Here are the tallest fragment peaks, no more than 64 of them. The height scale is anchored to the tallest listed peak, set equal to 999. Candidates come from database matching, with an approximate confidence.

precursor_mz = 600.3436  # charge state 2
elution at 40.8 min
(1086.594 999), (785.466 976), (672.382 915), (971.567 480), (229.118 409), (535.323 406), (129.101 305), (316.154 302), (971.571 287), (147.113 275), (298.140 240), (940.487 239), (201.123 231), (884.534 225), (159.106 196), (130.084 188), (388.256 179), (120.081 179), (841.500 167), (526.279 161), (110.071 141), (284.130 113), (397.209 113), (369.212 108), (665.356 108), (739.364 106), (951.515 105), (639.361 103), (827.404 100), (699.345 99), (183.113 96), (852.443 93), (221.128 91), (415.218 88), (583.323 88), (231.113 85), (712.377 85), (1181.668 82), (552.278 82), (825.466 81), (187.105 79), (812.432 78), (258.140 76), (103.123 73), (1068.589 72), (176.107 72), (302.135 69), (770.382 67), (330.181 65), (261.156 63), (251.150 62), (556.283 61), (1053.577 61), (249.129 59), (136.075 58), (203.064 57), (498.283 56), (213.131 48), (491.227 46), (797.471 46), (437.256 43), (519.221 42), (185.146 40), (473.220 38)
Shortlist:
1. IDSVLHFAGLK 0.98
Modifications: none | Formula: C56H90N14O15 | Theoretical neutral mass: 1198.6710 Da | Mass error: +1.4 ppm | Matched intensity: 66% | Bond coverage: 9 of 10
Annotation:
mz,ion
110.071,immonium H
120.081,immonium F
129.101,y1-H2O
130.084,y1-NH3
147.113,y1
201.123,a2
203.064,internal DS
229.118,b2
251.150,internal LH
298.140,b3-H2O
302.135,internal DSV
388.256,y4
397.209,b4-H2O
415.218,b4
535.323,y5
665.356,b6
672.382,y6
785.466,y7
812.432,b7
884.534,y8
940.487,b9
971.567,y9
1053.577,b10
1068.589,y10-H2O
1086.594,y10

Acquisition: Enzymatic digestion was performed using trypsin.